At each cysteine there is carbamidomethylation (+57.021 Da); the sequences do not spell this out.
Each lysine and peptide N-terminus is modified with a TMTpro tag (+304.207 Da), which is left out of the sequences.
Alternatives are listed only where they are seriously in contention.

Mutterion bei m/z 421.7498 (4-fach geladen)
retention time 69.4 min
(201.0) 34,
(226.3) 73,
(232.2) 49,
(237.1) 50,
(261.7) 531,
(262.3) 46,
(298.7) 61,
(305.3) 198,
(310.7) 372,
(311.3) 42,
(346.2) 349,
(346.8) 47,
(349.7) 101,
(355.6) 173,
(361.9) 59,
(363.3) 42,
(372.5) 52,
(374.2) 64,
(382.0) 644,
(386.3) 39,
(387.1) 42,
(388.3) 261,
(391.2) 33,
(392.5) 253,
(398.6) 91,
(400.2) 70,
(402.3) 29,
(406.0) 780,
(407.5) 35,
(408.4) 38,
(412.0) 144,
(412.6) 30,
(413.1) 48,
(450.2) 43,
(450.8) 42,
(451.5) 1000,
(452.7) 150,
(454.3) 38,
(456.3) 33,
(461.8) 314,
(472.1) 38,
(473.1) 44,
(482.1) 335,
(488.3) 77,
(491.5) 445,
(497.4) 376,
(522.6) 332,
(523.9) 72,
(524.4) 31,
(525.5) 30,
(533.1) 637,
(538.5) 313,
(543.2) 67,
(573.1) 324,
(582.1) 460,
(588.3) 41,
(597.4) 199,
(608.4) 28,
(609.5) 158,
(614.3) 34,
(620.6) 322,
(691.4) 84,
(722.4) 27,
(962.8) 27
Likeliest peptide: SVEAAAELSAK (99%)
Modifications: only the fixed ones; Calculated monoisotopic mass: 1682.9700 Da; Mass error: +0.1 ppm; Explained intensity: 58%; Bond coverage: 9 of 10; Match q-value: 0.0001; Protein: Parathymosin (Ptms, Q9D0J8); Measured neutral mass: 1682.970 Da; Residues whose order the peaks leave open: A6-E7
Annotated peaks: 451.5 -> y1, 382.0 -> b5++, 533.1 -> y8++, 582.1 -> b9++, 491.5 -> b2, 497.4 -> y7++, 482.1 -> b7++, 522.6 -> y2, 573.1 -> b9-H2O++, 620.6 -> b3, 461.8 -> y6++, 538.5 -> b8++, 392.5 -> b1, 597.4 -> y9++, 305.3 -> y3++, 609.5 -> y3, 361.9 -> y4++, 962.8 -> b7

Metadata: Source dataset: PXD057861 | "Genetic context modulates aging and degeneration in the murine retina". The sample comes from Mus musculus. The proteins underwent trypsin digestion. The fragmentation method was CID, and the measurements were made on Orbitrap Eclipse. Fragment m/z values are accurate only to about 0.5.